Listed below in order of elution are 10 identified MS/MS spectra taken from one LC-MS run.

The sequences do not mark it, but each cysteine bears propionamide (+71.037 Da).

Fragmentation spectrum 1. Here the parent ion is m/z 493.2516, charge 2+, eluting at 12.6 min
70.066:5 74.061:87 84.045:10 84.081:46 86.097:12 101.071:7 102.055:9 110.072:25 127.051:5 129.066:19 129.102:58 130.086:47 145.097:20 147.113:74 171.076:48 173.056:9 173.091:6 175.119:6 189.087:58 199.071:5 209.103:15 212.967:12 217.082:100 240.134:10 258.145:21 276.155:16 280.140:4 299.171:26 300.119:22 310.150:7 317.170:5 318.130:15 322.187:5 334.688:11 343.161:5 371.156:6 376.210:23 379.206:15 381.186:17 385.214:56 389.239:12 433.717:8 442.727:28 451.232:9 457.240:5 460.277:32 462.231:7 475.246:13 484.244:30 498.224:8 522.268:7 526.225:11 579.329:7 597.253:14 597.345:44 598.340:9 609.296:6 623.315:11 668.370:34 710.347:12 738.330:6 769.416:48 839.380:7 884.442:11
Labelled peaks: y1 at 147.11; y2 at 276.16; y3 at 389.24; y4 at 460.28; y5++ at 299.17; y6 at 668.37; y6++ at 334.69; y7 at 769.42; y7++ at 385.21; y8 at 884.44; y8++ at 442.73; b2 at 217.08; b3 at 318.13; b5 at 526.23; b7 at 710.35; b8 at 839.38; y1-H2O at 129.10; y1-NH3 at 130.09; y2-H2O at 258.15; y5-H2O at 579.33; y7-H2O++ at 376.21; y8-H2O++ at 433.72; b2-H2O at 199.07; b3-H2O at 300.12; b4-H2O at 371.16; a1 at 74.06; a2 at 189.09; p-H2O++ at 484.24; TA-CO internal at 145.10; TA internal at 173.09; AH internal at 209.10; AHA internal at 280.14; TAH internal at 310.15; HAL internal at 322.19; TAHA internal at 381.19; HALE internal at 451.23; immonium E-H2O at 84.05; immonium K-NH3 at 84.08; immonium L/I at 86.10; immonium E at 102.06; immonium H at 110.07
Best match: TDTAHALEK
Certainty: firm
Could also be: none
Bonds covered: 8 of 8 | Observed mass: 984.489 Da

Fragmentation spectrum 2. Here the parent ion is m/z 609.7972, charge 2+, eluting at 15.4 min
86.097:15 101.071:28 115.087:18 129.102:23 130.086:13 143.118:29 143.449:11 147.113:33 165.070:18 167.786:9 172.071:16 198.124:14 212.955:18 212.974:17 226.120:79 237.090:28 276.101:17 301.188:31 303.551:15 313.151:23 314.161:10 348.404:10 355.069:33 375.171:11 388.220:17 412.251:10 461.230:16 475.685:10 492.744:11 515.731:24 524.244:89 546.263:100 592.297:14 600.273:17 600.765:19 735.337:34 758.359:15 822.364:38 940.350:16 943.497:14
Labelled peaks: y1 at 147.11; y3 at 301.19; y4 at 388.22; y9 at 943.50; b2 at 276.10; b3 at 375.17; y1-H2O at 129.10; y1-NH3 at 130.09; immonium Q at 101.07
Best match: M(ox)QVDNQVSPGK
Certainty: good
Could also be: none
Bonds covered: 5 of 10 | Observed mass: 1217.580 Da

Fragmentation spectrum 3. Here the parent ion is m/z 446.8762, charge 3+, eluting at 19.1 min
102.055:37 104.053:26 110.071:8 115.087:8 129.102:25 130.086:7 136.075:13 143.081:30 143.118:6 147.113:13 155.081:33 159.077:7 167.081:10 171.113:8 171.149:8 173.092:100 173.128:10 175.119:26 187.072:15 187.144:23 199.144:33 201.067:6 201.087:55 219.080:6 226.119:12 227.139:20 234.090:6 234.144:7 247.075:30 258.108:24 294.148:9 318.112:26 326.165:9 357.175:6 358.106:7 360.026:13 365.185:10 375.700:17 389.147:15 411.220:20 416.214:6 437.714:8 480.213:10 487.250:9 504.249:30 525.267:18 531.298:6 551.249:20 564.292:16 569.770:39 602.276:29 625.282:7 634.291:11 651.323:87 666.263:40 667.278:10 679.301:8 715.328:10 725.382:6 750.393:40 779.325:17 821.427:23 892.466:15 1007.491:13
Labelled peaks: y1 at 175.12; y4 at 564.29; y5 at 651.32; y5++ at 326.17; y6 at 750.39; y6++ at 375.70; y7 at 821.43; y7++ at 411.22; y8 at 892.47; y9 at 1007.49; y9++ at 504.25; y10++ at 569.77; y11++ at 634.29; b2 at 201.09; y11-H2O++ at 625.28; a2 at 173.09; AA-CO internal at 115.09; AA internal at 143.08; AV-CO internal at 143.12; DA-CO internal at 159.08; AV internal at 171.11; DA internal at 187.07; MD-CO internal at 219.08; MD internal at 247.08; DAA internal at 258.11; MDA internal at 318.11; DAAV internal at 357.18; MDAA internal at 389.15; immonium E at 102.06; immonium M at 104.05
Best match: AEMDAAVSSCKR
Certainty: firm
Could also be: none
Bonds covered: 9 of 11 | Observed mass: 1337.607 Da
Probable second peptide in the scan: SKAEAESLYQSK (3+, m/z 447.56): y1 at 147.11; y2 at 234.14; b4 at 416.21; b5 at 487.25; y4 at 525.27; y6 at 725.38

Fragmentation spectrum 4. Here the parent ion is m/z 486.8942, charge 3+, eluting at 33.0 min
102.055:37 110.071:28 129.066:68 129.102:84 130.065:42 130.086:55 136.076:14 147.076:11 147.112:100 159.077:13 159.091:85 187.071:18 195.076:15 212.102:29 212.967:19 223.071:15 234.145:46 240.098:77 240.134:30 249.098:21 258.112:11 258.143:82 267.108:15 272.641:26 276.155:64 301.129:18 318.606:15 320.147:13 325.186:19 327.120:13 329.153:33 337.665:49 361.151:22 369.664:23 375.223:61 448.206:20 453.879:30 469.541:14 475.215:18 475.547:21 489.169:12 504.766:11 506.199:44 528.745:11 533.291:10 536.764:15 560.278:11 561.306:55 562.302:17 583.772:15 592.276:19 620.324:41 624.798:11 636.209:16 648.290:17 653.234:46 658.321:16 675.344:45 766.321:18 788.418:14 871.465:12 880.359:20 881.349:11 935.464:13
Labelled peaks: y1 at 147.11; y2 at 276.16; y3 at 375.22; y4 at 561.31; y5 at 675.34; y7 at 935.46; y8++ at 536.76; y1-H2O at 129.10; y1-NH3 at 130.09; y2-H2O at 258.14; y4-NH3++ at 272.64; y5-NH3 at 658.32; y7-CH4SO at 871.47; y8-CH4SO++ at 504.77; y9-H2O++ at 592.28; b2-H2O at 240.10; b4-H2O at 506.20; b5-H2O at 653.23; b5-H2O++ at 327.12; b6-H2O at 766.32; b7-H2O at 880.36; b7-NH3 at 881.35; a1 at 102.06; EH-H2O internal at 249.10; EH internal at 267.11; NW internal at 301.13; immonium H at 110.07; immonium W at 159.09
Best match: EQEHM(ox)INWVEK
Certainty: firm
Could also be: none
Bonds covered: 7 of 10 | Observed mass: 1457.661 Da

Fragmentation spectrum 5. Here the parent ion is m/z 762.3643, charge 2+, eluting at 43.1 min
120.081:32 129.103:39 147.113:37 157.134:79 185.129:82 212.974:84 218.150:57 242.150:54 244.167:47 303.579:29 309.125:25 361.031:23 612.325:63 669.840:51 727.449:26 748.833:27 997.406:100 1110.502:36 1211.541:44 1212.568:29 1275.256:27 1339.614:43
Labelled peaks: y1 at 147.11; y8 at 997.41; y9 at 1110.50; y10 at 1211.54; y12 at 1339.61; b2 at 185.13; b3 at 242.15; y1-H2O at 129.10; a2 at 157.13; immonium F at 120.08
Best match: LAGATINEEEDFSK
Certainty: good
Could also be: none
Bonds covered: 6 of 13 | Observed mass: 1522.714 Da

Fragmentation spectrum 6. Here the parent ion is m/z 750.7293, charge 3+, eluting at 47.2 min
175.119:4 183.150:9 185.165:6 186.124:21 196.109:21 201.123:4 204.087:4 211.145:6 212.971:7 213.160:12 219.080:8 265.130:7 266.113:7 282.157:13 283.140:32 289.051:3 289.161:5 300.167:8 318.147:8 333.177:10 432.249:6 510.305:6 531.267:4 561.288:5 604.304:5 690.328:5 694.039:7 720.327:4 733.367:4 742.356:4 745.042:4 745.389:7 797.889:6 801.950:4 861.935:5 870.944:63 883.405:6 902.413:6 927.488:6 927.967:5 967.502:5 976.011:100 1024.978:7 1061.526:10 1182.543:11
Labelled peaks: y3 at 333.18; y4 at 432.25; y5 at 561.29; y6 at 690.33; y8 at 902.41; y16++ at 870.94; y17++ at 927.49; y18++ at 976.01; b3 at 300.17; b5 at 510.31; y16-H2O++ at 861.94; y18-NH3++ at 967.50; b3-H2O at 282.16; b3-NH3 at 283.14; PL-CO internal at 183.15; GK internal at 186.12; SL internal at 201.12; PL internal at 211.15
Best match: NGKPLPGSLQSLRPDEEVGEK
Certainty: good
Could also be: none
Bonds covered: 8 of 20 | Observed mass: 2249.166 Da

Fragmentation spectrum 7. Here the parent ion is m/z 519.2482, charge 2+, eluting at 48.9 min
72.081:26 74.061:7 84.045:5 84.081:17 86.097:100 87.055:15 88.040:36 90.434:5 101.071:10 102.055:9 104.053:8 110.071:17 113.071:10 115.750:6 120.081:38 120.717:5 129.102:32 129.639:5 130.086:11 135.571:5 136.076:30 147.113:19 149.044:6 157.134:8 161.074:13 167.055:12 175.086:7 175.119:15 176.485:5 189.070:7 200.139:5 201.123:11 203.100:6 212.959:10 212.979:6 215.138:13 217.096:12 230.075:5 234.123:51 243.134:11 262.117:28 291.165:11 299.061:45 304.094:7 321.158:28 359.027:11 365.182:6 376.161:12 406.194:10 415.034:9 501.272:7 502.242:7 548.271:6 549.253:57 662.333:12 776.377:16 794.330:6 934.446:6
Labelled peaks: y1 at 147.11; y2 at 321.16; y4 at 549.25; y5 at 662.33; y6 at 776.38; b2 at 262.12; b3 at 376.16; y1-H2O at 129.10; y1-NH3 at 130.09; a1 at 87.06; a2 at 234.12; immonium K-NH3 at 84.08; immonium L/I at 86.10; immonium M at 104.05; immonium F at 120.08
Best match: NFNLPMCK
Certainty: firm
Could also be: none
Bonds covered: 5 of 7 | Observed mass: 1036.482 Da

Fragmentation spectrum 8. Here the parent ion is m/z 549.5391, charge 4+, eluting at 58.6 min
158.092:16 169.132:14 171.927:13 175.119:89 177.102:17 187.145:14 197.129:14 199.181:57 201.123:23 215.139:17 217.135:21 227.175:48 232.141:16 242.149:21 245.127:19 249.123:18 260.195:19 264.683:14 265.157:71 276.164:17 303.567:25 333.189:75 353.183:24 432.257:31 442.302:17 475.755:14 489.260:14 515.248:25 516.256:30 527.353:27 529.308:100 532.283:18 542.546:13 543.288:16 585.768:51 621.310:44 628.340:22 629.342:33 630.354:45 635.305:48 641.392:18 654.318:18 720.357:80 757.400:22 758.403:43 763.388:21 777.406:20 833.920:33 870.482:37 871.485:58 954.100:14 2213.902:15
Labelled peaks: y1 at 175.12; y2 at 232.14; y3 at 333.19; y4 at 432.26; y5 at 529.31; y5++ at 265.16; b10++ at 585.77; b11++ at 635.31; b13++ at 720.36; b15++ at 833.92; y1-NH3 at 158.09; a2 at 249.12
Best match: FEEPRPGYHGVLGINPVTGR
Certainty: good
Could also be: none
Bonds covered: 8 of 19 | Observed mass: 2194.127 Da

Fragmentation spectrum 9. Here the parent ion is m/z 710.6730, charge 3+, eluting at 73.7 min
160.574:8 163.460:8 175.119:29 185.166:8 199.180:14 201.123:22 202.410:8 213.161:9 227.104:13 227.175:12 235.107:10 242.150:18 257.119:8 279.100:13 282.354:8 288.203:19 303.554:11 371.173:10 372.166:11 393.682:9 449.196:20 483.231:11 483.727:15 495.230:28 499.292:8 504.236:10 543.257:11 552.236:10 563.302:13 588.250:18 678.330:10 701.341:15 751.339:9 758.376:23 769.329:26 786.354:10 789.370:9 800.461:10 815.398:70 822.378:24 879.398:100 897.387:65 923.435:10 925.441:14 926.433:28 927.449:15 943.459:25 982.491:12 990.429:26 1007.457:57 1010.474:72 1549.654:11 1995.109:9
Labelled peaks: y1 at 175.12; y2 at 288.20; y4 at 563.30; y5 at 678.33; y7 at 822.38; y8 at 879.40; y9 at 1007.46; y9++ at 504.24; b2 at 235.11; b3 at 372.17; b6 at 769.33; b7 at 897.39; b7++ at 449.20; b8 at 1010.47; y7-CH4SO at 758.38; y8-CH4SO at 815.40; y9-CH4SO at 943.46; y9-NH3 at 990.43; y9-H2O++ at 495.23; LL-CO internal at 199.18; LL internal at 227.18; QL internal at 242.15
Best match: SFHSFYQLLQGGSDQM(ox)LR
Certainty: firm
Could also be: none
Bonds covered: 12 of 17 | Observed mass: 2128.997 Da

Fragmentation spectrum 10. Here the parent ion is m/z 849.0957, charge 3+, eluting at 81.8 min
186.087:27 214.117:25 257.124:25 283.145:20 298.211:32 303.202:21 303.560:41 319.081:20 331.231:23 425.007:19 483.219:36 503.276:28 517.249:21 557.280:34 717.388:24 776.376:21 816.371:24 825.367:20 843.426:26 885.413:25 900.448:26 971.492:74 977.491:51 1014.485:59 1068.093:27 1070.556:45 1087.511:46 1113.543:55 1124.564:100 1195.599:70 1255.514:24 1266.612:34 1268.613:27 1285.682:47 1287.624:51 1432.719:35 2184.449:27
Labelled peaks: y3 at 331.23; y8 at 971.49; y9 at 1070.56; y11 at 1285.68; y12 at 1432.72; b9 at 900.45; b10 at 1014.49; b11 at 1113.54; b11++ at 557.28; y11-NH3 at 1268.61; p-NH3+++ at 843.43
Best match: KVNAEGSVDNVFSQVCTHLDALK
Certainty: good
Could also be: none
Bonds covered: 7 of 22 | Observed mass: 2544.265 Da
Probable second peptide in the scan: ESVNAAFEMTLAEGVK (2+, m/z 848.41): y3 at 303.20; y9 at 977.49; y10 at 1124.56; y11 at 1195.60

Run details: Sample organism: Bos taurus. The study asks why Holstein dairy cows with high milk urea concentrations have lower renal clearance of urea, uric acid and creatinine. It compares renal clearance and the kidney cortex and medulla proteome of 9 high-milk-urea cows with 9 low-milk-urea cows kept on the same diet. Sample conditions: strain: German Holstein; material: kidney cortex and medulla; medium: total mixed ration, 15% crude protein. Protein cleavage by trypsin. Recorded on Q Exactive HF.